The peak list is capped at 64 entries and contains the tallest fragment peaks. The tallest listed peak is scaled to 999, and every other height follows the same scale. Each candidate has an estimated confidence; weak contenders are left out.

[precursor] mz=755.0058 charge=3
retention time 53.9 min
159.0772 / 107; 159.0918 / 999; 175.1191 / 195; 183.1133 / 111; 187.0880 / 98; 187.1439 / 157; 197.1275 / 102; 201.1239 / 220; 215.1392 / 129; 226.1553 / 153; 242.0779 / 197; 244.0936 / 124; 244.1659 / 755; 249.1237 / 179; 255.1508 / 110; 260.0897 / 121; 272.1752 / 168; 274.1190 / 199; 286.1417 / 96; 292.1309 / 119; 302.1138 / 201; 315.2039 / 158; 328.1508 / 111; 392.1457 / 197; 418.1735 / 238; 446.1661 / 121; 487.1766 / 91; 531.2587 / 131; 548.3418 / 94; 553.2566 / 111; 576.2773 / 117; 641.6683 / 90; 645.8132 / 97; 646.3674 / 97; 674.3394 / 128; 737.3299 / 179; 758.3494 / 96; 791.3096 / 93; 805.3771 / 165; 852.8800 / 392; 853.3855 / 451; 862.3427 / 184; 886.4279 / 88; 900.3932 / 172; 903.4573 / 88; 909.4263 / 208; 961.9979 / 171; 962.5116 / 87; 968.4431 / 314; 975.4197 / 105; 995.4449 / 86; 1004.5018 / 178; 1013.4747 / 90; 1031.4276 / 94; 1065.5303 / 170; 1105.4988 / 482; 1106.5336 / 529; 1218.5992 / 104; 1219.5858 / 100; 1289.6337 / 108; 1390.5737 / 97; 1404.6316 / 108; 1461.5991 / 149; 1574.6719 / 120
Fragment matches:
159.09,W immonium
226.16,y2-H2O
242.08,b3-H2O
244.17,y2
260.09,b3
286.14,internal LGD
315.20,y3
418.17,a4
446.17,b4
553.26,y9++
674.34,y6
758.35,y13-NH3++
805.38,y7
852.88,y15++
853.39,y15++ iso1
909.43,y16++
968.44,y8
1105.50,y9
1218.60,y10
1289.63,y11
1404.63,y12
Likeliest peptide: GSDWLGDQDAIHYMTEEAPK (0.99)
Modified residues: none | Monoisotopic mass: 2261.9899 Da | Precursor error: +2.5 ppm | Intensity explained: 48% | Neutral mass: 2261.996 Da

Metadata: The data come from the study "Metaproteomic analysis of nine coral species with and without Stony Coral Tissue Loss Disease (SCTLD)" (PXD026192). Conditions of this sample: organism: Pseudodiploria clivosa; material: coral nubbin (tissue with skeleton). Cleavage enzyme: trypsin. Instrument for these spectra: Orbitrap Fusion Lumos.